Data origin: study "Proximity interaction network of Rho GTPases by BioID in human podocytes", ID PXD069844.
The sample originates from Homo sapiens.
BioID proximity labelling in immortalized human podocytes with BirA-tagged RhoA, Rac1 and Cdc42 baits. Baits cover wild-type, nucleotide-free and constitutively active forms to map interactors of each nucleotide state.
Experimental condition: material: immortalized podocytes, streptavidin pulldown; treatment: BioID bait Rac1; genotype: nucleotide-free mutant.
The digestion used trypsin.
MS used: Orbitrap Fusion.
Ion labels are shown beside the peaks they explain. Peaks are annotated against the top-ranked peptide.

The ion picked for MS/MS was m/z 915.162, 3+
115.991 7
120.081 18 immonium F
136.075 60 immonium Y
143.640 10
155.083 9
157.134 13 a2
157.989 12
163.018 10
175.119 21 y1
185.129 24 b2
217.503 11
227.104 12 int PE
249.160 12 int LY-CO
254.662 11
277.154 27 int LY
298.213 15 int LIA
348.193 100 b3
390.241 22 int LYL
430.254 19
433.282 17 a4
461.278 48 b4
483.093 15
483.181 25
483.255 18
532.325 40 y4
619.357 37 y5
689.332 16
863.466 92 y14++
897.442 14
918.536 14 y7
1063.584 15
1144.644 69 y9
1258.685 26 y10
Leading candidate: ALYLIATNGTPELQNPEK[+58.0055]LSPIFR - 40%
Observed mass: 2742.464 Da